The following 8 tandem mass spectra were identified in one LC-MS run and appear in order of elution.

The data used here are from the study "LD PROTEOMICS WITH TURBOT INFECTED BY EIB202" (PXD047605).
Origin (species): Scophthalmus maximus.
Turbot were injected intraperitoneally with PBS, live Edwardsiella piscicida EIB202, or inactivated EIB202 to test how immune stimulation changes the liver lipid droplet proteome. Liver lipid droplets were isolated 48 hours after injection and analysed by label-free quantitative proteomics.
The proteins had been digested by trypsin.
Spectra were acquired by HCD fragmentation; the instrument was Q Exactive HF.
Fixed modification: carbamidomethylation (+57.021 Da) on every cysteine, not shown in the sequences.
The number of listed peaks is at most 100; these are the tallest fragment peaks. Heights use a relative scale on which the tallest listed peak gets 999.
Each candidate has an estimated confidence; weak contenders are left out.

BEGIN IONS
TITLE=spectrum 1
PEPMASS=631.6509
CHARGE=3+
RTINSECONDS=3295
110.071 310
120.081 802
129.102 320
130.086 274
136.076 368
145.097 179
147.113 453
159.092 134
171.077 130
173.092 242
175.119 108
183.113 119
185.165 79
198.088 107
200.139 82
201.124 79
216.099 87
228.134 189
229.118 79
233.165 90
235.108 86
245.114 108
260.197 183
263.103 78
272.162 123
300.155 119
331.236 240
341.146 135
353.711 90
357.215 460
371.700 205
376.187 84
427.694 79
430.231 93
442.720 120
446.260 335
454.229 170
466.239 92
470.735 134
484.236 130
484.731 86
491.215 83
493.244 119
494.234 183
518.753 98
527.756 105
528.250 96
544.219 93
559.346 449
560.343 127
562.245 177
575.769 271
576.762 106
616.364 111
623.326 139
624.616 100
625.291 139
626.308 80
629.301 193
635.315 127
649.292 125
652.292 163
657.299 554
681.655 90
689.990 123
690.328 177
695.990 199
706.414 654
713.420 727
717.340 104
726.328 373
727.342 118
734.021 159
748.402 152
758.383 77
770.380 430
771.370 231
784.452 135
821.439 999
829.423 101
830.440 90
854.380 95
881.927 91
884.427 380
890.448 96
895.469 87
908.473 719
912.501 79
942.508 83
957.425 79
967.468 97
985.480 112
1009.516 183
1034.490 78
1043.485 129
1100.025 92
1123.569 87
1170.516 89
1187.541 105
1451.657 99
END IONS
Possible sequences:
#1 LNEHYINTSDFLDAIK - 99%
Calculated monoisotopic mass: 1891.9316 Da
Species: Scophthalmus maximus
Marked peaks:
ion	m/z
y1+	147.113
y2+	260.197
y3+	331.236
y4+	446.260
y5+	559.346
y6+	706.414
y6++	353.711
y7+	821.439
y8+	908.473
y9+	1009.516
y10+	1123.569
b2+	228.134
b4+	494.234
b5+	657.299
b6+	770.380
b7+	884.427
b7++	442.720
b8+	985.480
b8++	493.244
b10+	1187.541
y1-H2O+	129.102
y1-NH3+	130.086
y15-NH3++	881.927
b8-H2O+	967.468
b8-H2O++	484.236
b8-NH3++	484.731
b9-H2O++	527.756
b9-NH3++	528.250
b10-NH3+	1170.516
a2+	200.139
a4+	466.239
a5+	629.301
internal NT-H2O	198.088
internal LD-CO	201.124
internal NT	216.099
internal LD	229.118
internal DF-CO	235.108
internal DF	263.103
internal LDA	300.155
internal DFL	376.187
internal DFLD	491.215
internal NEHY	544.219
H immonium	110.071
F immonium	120.081
Y immonium	136.076

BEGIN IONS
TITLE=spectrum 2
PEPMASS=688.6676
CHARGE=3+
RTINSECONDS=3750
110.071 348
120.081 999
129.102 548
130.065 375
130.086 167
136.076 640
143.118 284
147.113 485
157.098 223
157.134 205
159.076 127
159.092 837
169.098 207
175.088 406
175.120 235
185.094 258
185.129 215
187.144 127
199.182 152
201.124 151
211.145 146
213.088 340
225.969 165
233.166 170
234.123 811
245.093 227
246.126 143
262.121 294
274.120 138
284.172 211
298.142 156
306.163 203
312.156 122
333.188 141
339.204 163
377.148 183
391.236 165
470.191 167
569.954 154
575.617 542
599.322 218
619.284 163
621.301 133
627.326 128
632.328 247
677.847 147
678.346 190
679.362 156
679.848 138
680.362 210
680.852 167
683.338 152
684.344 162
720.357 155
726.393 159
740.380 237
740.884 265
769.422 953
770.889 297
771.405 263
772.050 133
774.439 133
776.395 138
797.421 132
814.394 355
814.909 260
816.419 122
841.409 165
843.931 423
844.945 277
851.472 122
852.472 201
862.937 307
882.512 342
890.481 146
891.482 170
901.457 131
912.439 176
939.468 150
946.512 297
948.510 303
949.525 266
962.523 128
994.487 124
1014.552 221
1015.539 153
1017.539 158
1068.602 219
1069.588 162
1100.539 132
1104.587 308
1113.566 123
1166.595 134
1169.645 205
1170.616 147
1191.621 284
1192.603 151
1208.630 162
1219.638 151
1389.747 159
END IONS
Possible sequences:
#1 NFDPAEGYTWIGLSDLHK with an M+1 precursor - 90%
#2 [Gln->pyro-Glu]-QEVPSWLESLAYEHQHK - 5%
Another sequence also explains some of the peaks.
Calculated monoisotopic mass: 2061.9796 Da
Marked peaks for the leading candidate:
ion	m/z
y1+	147.113
y2+	284.172
y5+	599.322
y7+	769.422
y8+	882.512
y9+	1068.602
y10+	1169.645
y12+	1389.747
y15++	843.931
y16++	901.457
b2+	262.121
b3+	377.148
y1-H2O+	129.102
y1-NH3+	130.086
b2-NH3+	245.093
a2+	234.123
internal PAE	298.142
H immonium	110.071
F immonium	120.081
Y immonium	136.076
W immonium	159.092

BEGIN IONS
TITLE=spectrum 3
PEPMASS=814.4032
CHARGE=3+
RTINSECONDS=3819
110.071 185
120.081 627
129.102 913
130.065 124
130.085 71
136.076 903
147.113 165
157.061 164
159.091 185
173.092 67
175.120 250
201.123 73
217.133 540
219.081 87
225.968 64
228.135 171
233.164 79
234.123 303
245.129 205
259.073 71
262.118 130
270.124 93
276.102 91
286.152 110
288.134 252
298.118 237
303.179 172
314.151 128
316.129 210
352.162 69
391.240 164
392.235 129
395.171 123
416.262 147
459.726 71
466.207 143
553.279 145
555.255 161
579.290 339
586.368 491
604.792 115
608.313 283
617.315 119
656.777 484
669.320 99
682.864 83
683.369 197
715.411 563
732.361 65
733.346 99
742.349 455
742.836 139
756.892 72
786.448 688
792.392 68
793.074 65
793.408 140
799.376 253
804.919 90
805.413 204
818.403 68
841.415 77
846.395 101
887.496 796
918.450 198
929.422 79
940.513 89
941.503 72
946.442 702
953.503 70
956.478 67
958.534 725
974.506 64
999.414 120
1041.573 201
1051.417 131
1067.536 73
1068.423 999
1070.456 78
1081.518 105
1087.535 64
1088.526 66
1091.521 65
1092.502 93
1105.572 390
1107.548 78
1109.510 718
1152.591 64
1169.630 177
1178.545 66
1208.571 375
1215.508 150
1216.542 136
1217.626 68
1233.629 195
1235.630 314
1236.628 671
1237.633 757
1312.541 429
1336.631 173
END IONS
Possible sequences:
#1 DVHNLYGFYVQM[Oxidation]ATAEGLIQR - 99%
Calculated monoisotopic mass: 2440.1845 Da
Marked peaks:
ion	m/z
y1+	175.120
y2+	303.179
y3+	416.262
y5+	586.368
y6+	715.411
y7+	786.448
y8+	887.496
y9+	958.534
y10+	1105.572
y11+	1233.629
y11++	617.315
b3+	352.162
b4+	466.207
b5+	579.290
b6+	742.349
b7+	799.376
b8+	946.442
b9+	1109.510
b9++	555.255
b10+	1208.571
b10++	604.792
b11+	1336.631
y2-NH3+	286.152
y9-H2O+	940.513
y9-NH3+	941.503
y10-CH4SO+	1041.573
y11-CH4SO+	1169.630
y11-H2O++	608.313
y15-H2O++	841.415
b8-NH3+	929.422
a8+	918.450
a9+	1081.518
precursor-CH4SO+++	793.074
internal AT	173.092
internal M[Oxidation]A	219.081
internal NL	228.135
internal QM[Oxidation]	276.102
H immonium	110.071
F immonium	120.081
Y immonium	136.076
precursor-CH4SO+++ M+1	793.408

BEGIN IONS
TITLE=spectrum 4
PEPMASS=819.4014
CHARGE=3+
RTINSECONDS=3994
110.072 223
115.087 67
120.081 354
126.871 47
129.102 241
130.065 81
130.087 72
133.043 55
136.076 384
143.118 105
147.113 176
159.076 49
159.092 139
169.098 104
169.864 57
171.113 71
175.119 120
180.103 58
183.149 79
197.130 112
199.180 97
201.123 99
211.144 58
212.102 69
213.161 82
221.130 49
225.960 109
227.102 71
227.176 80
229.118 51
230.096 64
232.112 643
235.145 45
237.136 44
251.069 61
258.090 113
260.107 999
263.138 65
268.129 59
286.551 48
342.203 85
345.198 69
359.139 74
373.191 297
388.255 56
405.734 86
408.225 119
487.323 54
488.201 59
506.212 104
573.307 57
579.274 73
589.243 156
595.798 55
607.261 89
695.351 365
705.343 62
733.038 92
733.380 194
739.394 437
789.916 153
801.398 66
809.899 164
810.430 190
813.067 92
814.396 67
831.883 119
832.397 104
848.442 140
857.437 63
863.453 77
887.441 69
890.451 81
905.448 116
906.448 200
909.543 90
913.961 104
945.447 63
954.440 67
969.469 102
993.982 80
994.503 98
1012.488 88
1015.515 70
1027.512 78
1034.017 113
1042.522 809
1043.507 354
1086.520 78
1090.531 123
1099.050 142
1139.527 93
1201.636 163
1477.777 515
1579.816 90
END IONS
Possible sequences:
#1 CVLPCTFTPGGEEVVHWVQLK - 90%
Calculated monoisotopic mass: 2455.2028 Da
Marked peaks:
ion	m/z
y1+	147.113
y3+	388.255
y4+	487.323
y6++	405.734
y7+	909.543
y13+	1477.777
y13++	739.394
y14++	789.916
y15++	863.453
y16++	913.961
y17++	993.982
y18++	1042.522
y18+++	695.351
y19++	1099.050
y19+++	733.038
b2+	260.107
b3+	373.191
y1-H2O+	129.102
y1-NH3+	130.087
y16-NH3++	905.448
y18-NH3++	1034.017
y19-NH3++	1090.531
a1+	133.043
a2+	232.112
a3+	345.198
internal LP-CO	183.149
internal EV-CO	201.123
internal LP	211.144
internal PGG	212.102
internal VL	213.161
internal EV	229.118
internal PC-CO	230.096
internal VH	237.136
internal PC	258.090
internal PCT	359.139
H immonium	110.072
F immonium	120.081
W immonium	159.092

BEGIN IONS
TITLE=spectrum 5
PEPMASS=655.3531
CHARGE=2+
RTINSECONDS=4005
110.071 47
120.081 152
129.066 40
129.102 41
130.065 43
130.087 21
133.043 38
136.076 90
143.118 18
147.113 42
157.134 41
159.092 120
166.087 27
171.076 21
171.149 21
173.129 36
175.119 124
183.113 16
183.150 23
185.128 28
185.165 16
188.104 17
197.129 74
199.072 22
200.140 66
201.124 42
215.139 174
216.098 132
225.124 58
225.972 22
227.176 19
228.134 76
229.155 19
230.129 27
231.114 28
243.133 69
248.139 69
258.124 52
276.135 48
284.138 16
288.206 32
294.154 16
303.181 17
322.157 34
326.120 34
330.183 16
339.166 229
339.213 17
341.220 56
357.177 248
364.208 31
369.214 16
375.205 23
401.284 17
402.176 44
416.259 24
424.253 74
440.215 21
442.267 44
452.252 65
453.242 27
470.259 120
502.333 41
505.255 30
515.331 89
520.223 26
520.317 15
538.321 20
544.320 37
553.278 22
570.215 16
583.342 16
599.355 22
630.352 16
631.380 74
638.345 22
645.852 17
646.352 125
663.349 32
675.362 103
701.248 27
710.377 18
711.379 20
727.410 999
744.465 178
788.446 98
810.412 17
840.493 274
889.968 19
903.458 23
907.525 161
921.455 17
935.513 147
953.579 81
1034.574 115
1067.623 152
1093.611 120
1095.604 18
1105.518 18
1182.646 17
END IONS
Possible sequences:
#1 QFVFLMQLQR - 90%
Calculated monoisotopic mass: 1308.7013 Da
Marked peaks:
ion	m/z
y1+	175.119
y2+	303.181
y3+	416.259
y4+	544.320
y5+	675.362
y6+	788.446
y7+	935.513
y8+	1034.574
b2+	276.135
b3+	375.205
b2-H2O+	258.124
a2+	248.139
precursor-H2O++	646.352
F immonium	120.081
Looks chimeric with: EINLLPDNLLR, 2+, precursor 655.38. Ions: b2+ 243.133, y2+ 288.206, b3+ 357.177, y3+ 401.284, b4+ 470.259, y4+ 515.331, b5+ 583.342, y6+ 727.410, y7+ 840.493, y8+ 953.579, y9+ 1067.623

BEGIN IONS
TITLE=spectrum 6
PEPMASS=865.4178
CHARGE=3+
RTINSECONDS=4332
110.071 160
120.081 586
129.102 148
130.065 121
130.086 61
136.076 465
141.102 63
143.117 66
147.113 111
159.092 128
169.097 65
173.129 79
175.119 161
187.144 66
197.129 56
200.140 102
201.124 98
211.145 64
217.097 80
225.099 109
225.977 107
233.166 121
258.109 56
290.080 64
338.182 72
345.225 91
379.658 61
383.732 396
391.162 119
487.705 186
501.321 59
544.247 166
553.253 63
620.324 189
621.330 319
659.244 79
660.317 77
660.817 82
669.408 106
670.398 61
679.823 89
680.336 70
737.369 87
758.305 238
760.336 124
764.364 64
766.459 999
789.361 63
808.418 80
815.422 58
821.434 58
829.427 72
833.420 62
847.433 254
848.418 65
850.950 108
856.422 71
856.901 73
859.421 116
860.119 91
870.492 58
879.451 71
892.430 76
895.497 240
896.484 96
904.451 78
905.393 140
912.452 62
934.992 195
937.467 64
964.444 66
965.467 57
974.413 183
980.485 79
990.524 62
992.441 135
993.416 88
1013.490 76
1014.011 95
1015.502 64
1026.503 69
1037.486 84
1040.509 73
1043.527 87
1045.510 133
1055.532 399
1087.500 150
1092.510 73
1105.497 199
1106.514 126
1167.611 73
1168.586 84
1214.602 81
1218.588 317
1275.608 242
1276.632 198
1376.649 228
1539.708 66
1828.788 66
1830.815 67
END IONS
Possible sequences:
#1 HGGEDYVFSLLTGYCEPPAGVAVR - 99%
Calculated monoisotopic mass: 2593.2271 Da
Marked peaks:
ion	m/z
y1+	175.119
y3+	345.225
y5+	501.321
y7+	669.408
y8+	766.459
y8++	383.732
y9+	895.497
y10+	1055.532
y12+	1275.608
b6+	659.244
b7+	758.305
b7++	379.658
b10+	1105.497
b10++	553.253
b11+	1218.588
b12++	660.317
b13+	1376.649
b14+	1539.708
b16+	1828.788
b9-H2O+	974.413
b9-H2O++	487.705
b10-H2O++	544.247
b13-H2O++	679.823
precursor-H2O+++	859.421
internal PA-CO	141.102
internal PA	169.097
internal SL-CO	173.129
internal SL	201.124
internal CE	290.080
H immonium	110.071
F immonium	120.081
Y immonium	136.076
b12++ M+1	660.817

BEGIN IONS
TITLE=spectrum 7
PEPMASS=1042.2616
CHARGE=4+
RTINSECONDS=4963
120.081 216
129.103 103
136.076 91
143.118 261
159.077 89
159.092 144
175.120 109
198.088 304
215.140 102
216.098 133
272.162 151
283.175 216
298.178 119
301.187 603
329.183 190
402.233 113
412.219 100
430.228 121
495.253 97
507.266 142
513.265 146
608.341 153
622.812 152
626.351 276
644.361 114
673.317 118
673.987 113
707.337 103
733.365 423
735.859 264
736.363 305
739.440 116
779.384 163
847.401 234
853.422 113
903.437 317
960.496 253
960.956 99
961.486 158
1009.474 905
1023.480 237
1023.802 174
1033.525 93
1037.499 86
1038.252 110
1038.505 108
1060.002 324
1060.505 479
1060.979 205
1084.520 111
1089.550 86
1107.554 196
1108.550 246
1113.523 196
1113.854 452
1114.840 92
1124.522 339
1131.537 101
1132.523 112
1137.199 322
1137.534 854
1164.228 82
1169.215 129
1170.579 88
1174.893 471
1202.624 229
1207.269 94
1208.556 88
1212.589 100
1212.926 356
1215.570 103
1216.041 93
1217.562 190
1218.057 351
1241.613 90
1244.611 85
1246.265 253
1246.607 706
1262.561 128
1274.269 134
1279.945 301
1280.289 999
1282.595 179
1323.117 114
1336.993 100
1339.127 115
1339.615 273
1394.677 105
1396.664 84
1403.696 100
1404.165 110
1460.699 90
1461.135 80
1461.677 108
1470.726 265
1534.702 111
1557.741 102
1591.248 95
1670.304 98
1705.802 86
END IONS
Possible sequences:
#1 GTGITTILASALFDKNEWETPDTFSPEHFLNPEGQFR - 99%
Calculated monoisotopic mass: 4165.0069 Da
Marked peaks:
ion	m/z
y1+	175.120
y4+	507.266
y6+	733.365
y7+	847.401
y8+	960.496
y9+	1107.554
y10+	1244.611
y10++	622.812
y12+	1470.726
y12++	735.859
y13+	1557.741
y13++	779.384
y15++	903.437
y16++	960.956
y17++	1009.474
y17+++	673.317
y18++	1060.002
y19++	1124.522
y20++	1217.562
y22++	1339.127
y27+++	1084.520
y28+++	1113.523
y29+++	1137.199
y30+++	1174.893
y31+++	1212.589
y32+++	1246.265
y33+++	1279.945
b2+	159.077
b3+	216.098
b4+	329.183
b5+	430.228
b7+	644.361
y9-H2O+	1089.550
y20-H2O++	1208.556
b3-H2O+	198.088
b5-H2O+	412.219
b6-H2O+	513.265
b7-H2O+	626.351
b8-H2O+	739.440
a4+	301.187
a5+	402.233
internal IT	215.140
internal TGI	272.162
F immonium	120.081
W immonium	159.092
y12++ M+1	736.363
y18++ M+1	1060.505
y9+ M+1	1108.550
y28+++ M+1	1113.854
y29+++ M+1	1137.534
y31+++ M+1	1212.926
y20++ M+1	1218.057
y32+++ M+1	1246.607
y33+++ M+1	1280.289

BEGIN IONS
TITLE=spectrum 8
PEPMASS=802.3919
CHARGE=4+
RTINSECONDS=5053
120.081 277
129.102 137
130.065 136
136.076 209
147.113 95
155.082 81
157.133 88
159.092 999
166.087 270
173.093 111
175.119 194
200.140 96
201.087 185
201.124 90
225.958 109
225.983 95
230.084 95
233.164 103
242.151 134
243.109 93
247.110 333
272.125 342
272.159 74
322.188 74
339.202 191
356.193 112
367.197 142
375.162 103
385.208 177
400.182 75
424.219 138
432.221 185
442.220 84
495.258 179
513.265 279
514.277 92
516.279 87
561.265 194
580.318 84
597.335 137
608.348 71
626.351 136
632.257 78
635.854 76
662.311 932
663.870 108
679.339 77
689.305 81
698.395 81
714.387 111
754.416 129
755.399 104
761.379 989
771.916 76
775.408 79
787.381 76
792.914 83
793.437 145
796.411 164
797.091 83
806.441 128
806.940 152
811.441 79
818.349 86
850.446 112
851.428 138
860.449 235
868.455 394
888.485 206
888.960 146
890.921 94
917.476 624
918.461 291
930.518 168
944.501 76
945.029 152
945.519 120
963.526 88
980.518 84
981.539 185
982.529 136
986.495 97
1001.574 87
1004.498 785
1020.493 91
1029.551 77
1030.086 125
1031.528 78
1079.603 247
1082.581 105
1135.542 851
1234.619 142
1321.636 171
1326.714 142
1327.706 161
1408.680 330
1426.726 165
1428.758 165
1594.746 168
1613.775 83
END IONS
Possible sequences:
#1 EAAIGALQNITSGEAWWSSVMSGVVTEQER - 99%
Calculated monoisotopic mass: 3205.5350 Da
Marked peaks:
ion	m/z
y1+	175.119
y3+	432.221
y4+	561.265
y5+	662.311
y6+	761.379
y7+	860.449
y8+	917.476
y9+	1004.498
y10+	1135.542
y11+	1234.619
y12+	1321.636
y13+	1408.680
y14+	1594.746
y15++	890.921
b2+	201.087
b3+	272.125
b4+	385.208
b6+	513.265
b7+	626.351
b8+	754.416
b9+	868.455
b10+	981.539
b11+	1082.581
b15+	1426.726
y9-H2O+	986.495
b4-H2O+	367.197
b5-H2O+	424.219
b6-H2O+	495.258
b7-H2O+	608.348
b9-H2O+	850.446
b9-NH3+	851.428
b10-H2O+	963.526
a2+	173.093
internal VT	201.124
internal LQ	242.151
internal QN	243.109
internal LQN	356.193
W immonium	159.092